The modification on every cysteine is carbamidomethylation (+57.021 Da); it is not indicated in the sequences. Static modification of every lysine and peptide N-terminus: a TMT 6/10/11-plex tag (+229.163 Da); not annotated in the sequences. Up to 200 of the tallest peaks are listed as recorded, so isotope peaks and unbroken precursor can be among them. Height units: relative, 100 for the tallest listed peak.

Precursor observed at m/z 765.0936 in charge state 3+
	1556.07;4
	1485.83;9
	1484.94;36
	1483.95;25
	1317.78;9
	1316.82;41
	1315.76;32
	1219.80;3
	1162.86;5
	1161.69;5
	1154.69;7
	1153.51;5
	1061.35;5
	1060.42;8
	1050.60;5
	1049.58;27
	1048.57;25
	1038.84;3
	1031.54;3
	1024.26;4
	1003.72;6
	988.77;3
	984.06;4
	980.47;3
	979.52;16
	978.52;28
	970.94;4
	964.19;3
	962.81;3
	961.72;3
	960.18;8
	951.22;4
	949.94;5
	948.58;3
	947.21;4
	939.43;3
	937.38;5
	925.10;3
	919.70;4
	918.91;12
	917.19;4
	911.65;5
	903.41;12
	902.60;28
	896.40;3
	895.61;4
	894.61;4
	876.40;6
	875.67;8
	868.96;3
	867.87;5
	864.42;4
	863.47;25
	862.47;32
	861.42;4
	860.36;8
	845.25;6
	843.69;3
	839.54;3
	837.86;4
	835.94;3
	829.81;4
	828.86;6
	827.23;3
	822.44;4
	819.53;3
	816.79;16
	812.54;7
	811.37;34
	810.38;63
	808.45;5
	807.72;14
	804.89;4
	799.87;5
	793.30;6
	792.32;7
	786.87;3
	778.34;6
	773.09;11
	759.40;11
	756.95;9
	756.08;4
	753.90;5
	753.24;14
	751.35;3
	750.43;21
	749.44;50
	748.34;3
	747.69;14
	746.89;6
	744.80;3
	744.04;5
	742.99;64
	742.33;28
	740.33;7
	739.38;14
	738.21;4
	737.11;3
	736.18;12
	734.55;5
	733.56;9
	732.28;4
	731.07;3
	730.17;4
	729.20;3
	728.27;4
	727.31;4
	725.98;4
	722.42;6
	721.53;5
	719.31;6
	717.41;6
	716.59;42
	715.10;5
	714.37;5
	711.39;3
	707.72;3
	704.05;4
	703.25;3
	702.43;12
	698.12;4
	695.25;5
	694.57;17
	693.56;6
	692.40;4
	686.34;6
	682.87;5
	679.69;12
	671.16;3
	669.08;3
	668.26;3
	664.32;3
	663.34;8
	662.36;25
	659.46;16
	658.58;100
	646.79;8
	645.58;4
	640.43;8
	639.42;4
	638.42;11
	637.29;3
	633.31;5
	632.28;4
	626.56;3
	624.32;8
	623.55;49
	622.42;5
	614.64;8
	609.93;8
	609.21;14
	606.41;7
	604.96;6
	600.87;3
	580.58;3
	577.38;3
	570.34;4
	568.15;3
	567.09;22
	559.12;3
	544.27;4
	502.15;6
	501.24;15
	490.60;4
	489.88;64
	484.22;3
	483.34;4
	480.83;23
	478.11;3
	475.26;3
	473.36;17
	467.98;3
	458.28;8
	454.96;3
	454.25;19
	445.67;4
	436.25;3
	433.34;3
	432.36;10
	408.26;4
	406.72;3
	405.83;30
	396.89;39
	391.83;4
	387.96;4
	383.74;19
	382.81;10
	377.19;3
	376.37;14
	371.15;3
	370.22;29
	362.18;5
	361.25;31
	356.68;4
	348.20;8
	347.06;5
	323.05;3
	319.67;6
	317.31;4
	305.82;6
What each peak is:
370.22: b5^2+
405.83: b6^2+
454.25: b7^2+
458.28: y4
473.36: a3
489.88: b8^2+
501.24: b3
502.15: b3 13C
567.09: b10^2+
623.55: b11^2+
638.42: b4
639.42: b4 13C
658.58: y12^2+
662.36: y6
663.34: y6 13C
716.59: b12^2+
733.56: y14-18^2+
739.38: b5
740.33: b5 13C
742.33: y14^2+
749.44: y7
750.43: y7 13C
759.40: precursor-18^3+
773.09: b13^2+
810.38: b6
811.37: b6 13C
816.79: b14^2+
862.47: y8
918.91: b16^2+
978.52: b8
979.52: b8 13C
1048.57: y9
1161.69: y10
1315.76: y12
1483.95: y14
Sequence: SPSHTAPAPGLWLSGFGLLR, probability 0.99
Chemical formula: C104[13C]4H166N27[15N]O27 | Matched intensity: 44% | Cleavages seen: 12 of 19 | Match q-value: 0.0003 | Taxon: Homo sapiens | Neutral mass: 2292.259 Da | Order not fixed by the main ion series: S1-S3, P9-G10, G15-F16, G17-R20

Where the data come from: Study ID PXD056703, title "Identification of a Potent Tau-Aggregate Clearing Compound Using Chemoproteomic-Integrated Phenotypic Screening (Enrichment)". This one is from Homo sapiens. Live SH-SY5Y cells treated with probe (5 µM) ± competitor (25 µM) 30 min; lysis, CuAAC click to biotin-azide, MeOH/CHCl3 precipitation, reduction/alkylation, streptavidin enrichment, on-bead trypsin digestion, TMT labelling, fractionation; Orbitrap Fusion Lumos. Conditions of this sample: strain: SH-SY5Y; material: cell lysate; extract: streptavidin enrichment of probe-labelled proteins. The digest was prepared with trypsin. Acquired on Orbitrap Fusion Lumos with CID. Low-resolution MS/MS; allow 0.5 m/z on fragment masses.